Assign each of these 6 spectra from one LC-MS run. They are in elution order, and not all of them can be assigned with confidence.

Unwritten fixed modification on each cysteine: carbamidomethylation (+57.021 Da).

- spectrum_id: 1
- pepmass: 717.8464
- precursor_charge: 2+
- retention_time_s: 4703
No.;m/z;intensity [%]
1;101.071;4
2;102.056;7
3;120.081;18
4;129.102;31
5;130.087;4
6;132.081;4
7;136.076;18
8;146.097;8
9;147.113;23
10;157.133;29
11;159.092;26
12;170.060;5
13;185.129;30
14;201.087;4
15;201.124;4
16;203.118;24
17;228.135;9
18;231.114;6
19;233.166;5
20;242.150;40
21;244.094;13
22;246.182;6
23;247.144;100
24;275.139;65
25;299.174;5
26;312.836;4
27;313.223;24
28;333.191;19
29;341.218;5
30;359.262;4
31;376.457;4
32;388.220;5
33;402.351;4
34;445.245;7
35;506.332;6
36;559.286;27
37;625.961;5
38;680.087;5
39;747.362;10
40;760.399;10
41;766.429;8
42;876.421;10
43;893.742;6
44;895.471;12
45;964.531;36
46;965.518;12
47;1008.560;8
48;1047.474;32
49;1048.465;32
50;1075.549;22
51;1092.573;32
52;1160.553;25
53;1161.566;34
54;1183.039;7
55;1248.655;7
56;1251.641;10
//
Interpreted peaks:
imm. E: 102.056
imm. F: 120.081
y1-H2O: 129.102
y1-NH3: 130.087
y1: 147.113
imm. W: 159.092
NE internal: 244.094
a2: 247.144
b2: 275.139
y2: 333.191
b3: 388.220
b4: 445.245
b5: 559.286
y6: 747.362
b8: 876.421
y9: 1047.474
y10: 1160.553
y10 isotope: 1161.566
Top candidate: (+26.02)-TFLGNETSPEWK (confidence 0.75); alternatively none of these (confidence 0.25)

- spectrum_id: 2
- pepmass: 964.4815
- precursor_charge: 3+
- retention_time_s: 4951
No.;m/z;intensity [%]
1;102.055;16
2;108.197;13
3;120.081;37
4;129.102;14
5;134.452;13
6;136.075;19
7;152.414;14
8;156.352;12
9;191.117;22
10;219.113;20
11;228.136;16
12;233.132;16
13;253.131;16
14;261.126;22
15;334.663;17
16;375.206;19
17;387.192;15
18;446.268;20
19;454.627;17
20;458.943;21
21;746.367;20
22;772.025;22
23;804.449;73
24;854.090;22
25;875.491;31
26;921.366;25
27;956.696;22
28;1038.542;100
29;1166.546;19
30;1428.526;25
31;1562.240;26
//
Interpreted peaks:
imm. E: 102.055
imm. Y: 136.075
y4: 446.268
b7-H2O: 746.367
y8: 804.449
y9: 875.491
y10: 1038.542
Top candidate: GTEYVTISCSTNDPLTIYAGTSIGTIR picked at isotope +1 (confidence 0.55); alternatively none of these (confidence 0.45)

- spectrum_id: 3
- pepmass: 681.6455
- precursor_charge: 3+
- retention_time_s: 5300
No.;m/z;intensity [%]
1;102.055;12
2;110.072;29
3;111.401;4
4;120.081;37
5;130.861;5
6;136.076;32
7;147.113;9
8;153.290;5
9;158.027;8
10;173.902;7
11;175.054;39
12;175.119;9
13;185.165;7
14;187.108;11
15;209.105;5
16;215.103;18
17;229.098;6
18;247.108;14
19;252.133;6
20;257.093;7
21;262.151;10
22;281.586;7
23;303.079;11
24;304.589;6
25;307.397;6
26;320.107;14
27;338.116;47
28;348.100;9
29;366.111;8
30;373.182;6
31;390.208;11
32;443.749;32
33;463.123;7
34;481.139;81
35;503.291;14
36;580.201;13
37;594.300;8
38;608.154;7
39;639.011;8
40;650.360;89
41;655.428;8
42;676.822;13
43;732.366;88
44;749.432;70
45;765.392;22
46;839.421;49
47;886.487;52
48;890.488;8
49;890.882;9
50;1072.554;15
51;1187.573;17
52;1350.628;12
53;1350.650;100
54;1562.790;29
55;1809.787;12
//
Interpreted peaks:
imm. H: 110.072
imm. F: 120.081
imm. Y: 136.076
a1: 175.054
y1: 175.119
DV-CO internal: 187.108
AH internal: 209.105
DV internal: 215.103
y2: 262.151
a2: 338.116
b2-H2O: 348.100
b2: 366.111
y3-NH3: 373.182
y3: 390.208
y7++: 443.749
b3-H2O: 463.123
b3: 481.139
y4: 503.291
b4: 580.201
y10++: 594.300
y5: 650.360
y12++: 732.366
y6: 749.432
y14++: 839.421
y7: 886.487
y9: 1072.554
y10: 1187.573
y11: 1350.650
y13: 1562.790
Top candidate: (+42.01)-CYDVLYDDAHVFLQSR (confidence 0.85); alternatively none of these (confidence 0.15)

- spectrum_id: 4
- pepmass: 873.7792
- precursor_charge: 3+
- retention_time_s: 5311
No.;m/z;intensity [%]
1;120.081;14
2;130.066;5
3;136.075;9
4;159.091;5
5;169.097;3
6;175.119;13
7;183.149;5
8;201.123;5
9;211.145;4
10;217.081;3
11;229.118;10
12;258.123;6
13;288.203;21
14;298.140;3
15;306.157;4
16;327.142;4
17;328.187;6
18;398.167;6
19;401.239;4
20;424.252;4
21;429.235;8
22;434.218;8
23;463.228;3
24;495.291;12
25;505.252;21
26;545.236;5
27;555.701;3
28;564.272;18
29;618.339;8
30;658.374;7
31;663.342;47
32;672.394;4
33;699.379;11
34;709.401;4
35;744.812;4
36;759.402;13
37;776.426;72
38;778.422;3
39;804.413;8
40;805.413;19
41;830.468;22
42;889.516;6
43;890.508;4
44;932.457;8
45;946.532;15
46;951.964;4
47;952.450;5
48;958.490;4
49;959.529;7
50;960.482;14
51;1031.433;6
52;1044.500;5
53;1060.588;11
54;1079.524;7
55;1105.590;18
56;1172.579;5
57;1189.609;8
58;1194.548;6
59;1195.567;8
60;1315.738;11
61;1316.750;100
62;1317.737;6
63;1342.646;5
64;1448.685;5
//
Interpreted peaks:
imm. F: 120.081
imm. W: 159.091
y1: 175.119
b2: 258.123
b3-H2O: 327.142
PADN internal: 398.167
y4: 463.228
PADNF internal: 545.236
y5: 564.272
y6: 663.342
b7: 699.379
y7-NH3: 759.402
y7: 776.426
b8-H2O: 778.422
y8: 889.516
y9: 946.532
y18-NH3++: 951.964
y18++: 960.482
y10: 1060.588
b11-NH3: 1079.524
y11-NH3: 1172.579
y11: 1189.609
Top candidate: AWSLAGLPADNFSVENGIIVTNSSR picked at isotope +1 (confidence 0.90)

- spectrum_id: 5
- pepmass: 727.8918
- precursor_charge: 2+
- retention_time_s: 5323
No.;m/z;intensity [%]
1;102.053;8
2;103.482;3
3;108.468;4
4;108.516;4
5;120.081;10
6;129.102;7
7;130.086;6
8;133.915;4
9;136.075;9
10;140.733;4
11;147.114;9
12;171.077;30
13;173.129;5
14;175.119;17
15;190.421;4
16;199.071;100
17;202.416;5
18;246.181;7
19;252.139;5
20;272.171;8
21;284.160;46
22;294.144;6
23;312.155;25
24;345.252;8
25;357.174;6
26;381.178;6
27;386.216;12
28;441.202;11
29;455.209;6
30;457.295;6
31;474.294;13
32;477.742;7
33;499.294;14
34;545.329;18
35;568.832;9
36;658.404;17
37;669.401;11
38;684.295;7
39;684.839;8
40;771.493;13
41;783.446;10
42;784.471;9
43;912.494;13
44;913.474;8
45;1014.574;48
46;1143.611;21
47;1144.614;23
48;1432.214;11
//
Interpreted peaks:
imm. E: 102.053
y1-H2O: 129.102
y1-NH3: 130.086
y1: 147.114
a2: 171.077
b2: 199.071
y2: 246.181
a3: 284.160
b3-H2O: 294.144
b3: 312.155
y3: 345.252
DQL internal: 357.174
b4: 441.202
y4: 474.294
y5: 545.329
y6: 658.404
b6: 684.295
y7: 771.493
y9: 1014.574
y10: 1143.611
y10 isotope: 1144.614
Top candidate: (+26.02)-DGLEDQLLAEVVK (confidence 0.85); alternatively none of these (confidence 0.15)

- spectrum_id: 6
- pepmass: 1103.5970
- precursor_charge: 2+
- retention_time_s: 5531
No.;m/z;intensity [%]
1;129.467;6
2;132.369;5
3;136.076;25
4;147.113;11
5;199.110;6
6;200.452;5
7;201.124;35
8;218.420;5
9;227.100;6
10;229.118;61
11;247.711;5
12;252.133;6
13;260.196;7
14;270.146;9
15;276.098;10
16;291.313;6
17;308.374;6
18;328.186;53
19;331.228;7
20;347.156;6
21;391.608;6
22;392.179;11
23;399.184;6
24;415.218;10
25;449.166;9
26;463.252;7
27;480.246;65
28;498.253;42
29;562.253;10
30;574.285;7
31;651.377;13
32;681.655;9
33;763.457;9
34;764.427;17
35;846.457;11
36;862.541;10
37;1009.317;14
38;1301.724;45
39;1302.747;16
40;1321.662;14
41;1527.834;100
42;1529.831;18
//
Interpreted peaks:
imm. Y: 136.076
y1: 147.113
a2: 201.124
PE internal: 227.100
b2: 229.118
y2: 260.196
b3: 328.186
EVY internal: 392.179
b4: 415.218
b5-H2O: 498.253
y11++: 651.377
y6: 763.457
y13++: 764.427
y7: 862.541
y11: 1301.724
y13: 1527.834
Top candidate: DIVSTYPEPNVEVYNILLK (confidence 0.90)

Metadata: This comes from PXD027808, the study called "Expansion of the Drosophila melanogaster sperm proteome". The analysed material came from Drosophila melanogaster. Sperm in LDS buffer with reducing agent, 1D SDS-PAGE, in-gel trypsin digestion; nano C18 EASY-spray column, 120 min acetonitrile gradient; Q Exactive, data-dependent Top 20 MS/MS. Experimental condition: strain: w1118; material: sperm from seminal vesicles; time: 7 days old; medium: cornmeal medium. Protease: trypsin. Recorded on Q Exactive.